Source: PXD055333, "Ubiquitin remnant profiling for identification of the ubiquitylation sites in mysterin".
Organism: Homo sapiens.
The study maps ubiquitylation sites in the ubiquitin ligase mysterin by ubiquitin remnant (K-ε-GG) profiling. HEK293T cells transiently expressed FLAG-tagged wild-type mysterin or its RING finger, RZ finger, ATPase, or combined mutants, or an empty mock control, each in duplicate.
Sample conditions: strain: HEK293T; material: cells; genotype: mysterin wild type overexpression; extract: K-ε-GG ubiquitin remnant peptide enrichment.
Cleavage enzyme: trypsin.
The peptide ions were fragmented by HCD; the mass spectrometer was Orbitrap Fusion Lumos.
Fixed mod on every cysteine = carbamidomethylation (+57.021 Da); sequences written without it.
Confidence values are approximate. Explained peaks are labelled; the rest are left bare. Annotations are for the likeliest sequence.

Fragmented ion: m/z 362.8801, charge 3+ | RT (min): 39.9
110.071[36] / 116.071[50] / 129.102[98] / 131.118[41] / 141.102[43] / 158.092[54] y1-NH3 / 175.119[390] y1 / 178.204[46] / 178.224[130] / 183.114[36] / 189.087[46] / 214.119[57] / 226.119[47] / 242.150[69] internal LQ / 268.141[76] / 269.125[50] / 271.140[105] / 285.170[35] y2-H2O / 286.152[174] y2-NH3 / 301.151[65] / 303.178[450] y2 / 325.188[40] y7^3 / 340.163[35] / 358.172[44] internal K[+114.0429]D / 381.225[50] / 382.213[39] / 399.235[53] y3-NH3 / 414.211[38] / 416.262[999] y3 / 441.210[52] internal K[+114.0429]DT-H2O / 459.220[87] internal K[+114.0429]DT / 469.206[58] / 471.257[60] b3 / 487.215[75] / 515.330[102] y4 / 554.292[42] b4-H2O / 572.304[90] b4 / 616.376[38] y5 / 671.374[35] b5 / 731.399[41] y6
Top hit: IK[+114.0429]DTVLQR
How sure: firm, 98%
PTMs: a diglycine remnant of ubiquitin on K2
Chemical formula: C46H83N15O15
Share of listed intensity explained: 70%
Protein match: Trifunctional purine biosynthetic protein adenosine-3 (GART, P22102)
Residues: 250-257
Measured neutral mass: 1085.618 Da